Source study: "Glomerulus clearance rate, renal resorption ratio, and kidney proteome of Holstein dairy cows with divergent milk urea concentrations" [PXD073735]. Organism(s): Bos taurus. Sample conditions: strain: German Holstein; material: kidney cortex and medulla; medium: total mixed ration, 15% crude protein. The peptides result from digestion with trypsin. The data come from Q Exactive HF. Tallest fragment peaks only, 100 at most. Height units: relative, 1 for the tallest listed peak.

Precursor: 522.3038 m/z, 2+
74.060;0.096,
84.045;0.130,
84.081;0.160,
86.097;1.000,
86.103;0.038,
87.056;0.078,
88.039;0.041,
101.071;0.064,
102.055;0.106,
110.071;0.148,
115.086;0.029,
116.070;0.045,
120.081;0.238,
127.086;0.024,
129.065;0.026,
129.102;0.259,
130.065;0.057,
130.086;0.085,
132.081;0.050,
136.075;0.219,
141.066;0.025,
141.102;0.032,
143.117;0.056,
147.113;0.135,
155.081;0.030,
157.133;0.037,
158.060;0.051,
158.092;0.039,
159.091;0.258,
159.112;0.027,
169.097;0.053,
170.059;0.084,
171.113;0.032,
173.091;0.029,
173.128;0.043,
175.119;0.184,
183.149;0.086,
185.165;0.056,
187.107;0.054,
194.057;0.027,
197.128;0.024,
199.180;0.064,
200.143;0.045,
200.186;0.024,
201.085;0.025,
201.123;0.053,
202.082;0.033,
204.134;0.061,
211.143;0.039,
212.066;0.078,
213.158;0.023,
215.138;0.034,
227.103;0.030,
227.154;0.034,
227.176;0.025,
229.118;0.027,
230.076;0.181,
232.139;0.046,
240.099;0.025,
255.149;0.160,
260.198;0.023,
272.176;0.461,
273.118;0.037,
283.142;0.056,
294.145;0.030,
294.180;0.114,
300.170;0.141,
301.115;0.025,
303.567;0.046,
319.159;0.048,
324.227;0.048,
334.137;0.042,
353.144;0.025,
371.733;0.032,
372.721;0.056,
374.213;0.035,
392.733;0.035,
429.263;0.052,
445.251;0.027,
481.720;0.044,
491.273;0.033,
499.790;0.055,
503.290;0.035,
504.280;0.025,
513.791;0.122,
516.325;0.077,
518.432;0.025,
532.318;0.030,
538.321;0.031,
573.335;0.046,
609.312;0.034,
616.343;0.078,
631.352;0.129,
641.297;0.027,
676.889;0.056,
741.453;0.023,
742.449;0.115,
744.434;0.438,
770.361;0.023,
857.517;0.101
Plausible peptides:
#1 WLLDNVRK	0.65
#2 WILDNVRK	0.25
Leucine and isoleucine cannot be told apart here.
Observed mass: 1042.593 Da
Peaks accounted for, assuming the first:
| m/z | ion |
|---|---|
| 86.097 | Imm-L/I |
| 272.176 | a2 |
| 744.434 | y6 |
| 129.102 | y1-H2O |
| 159.091 | Imm-W |
| 84.081 | Imm-K-NH3 |
| 300.170 | b2 |
| 147.113 | y1 |
| 631.352 | y5 |
| 513.791 | precursor-NH3^2 |
| 857.517 | y7 |
| 130.086 | y1-NH3 |
| 87.056 | Imm-N |
| 516.325 | y4 |
| 372.721 | y6^2 |
| 429.263 | y7^2 |
| 88.039 | Imm-D |